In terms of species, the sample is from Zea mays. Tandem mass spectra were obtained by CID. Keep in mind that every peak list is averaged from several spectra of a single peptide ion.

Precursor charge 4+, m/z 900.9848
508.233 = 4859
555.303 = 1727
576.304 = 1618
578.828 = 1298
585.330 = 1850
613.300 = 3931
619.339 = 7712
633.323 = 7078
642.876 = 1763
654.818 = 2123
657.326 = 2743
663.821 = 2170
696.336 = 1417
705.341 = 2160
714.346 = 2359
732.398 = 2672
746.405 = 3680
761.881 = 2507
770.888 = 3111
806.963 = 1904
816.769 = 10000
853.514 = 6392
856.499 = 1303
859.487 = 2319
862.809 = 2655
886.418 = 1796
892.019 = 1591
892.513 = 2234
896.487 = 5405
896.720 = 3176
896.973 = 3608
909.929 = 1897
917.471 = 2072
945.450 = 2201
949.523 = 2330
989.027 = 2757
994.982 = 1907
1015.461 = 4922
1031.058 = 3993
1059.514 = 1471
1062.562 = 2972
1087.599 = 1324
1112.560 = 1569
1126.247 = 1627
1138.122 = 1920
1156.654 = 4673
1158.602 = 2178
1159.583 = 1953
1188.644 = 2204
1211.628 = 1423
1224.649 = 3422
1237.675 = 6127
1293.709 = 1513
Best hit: KPWAHEHEPLTTLYDAVQSIKPTVLIGTSGVGR
Estimated probability: 99%
Formula: C163H258N44O48
Monoisotopic mass: 3599.9100 Da
Explained intensity: 57%
Backbone bonds with an ion: 16 of 32
Peak annotations: 508.233 b8^2; 576.304 y6; 578.828 y12^2; 613.300 b10^2; 633.323 y7; 642.876 y13^2; 654.818 b11-H2O^2; 663.821 b11^2; 705.341 b12-H2O^2; 714.346 b12^2; 746.405 y8; 761.881 b13-H2O^2; 770.888 b13^2; 806.963 y16^2; 856.499 y17^2; 859.487 y9; 862.809 y25^3; 886.418 b7; 892.019 y18^2; 892.513 y18^2+i; 896.720 prec-NH3^4; 896.973 prec-NH3^4+i; 909.929 b15^2; 945.450 b16^2; 949.523 y19^2; 994.982 b17^2; 1015.461 b8; 1031.058 y20^2; 1087.599 y21^2; 1138.122 y22^2; 1156.654 y12; 1188.644 y23^2; 1293.709 y25^2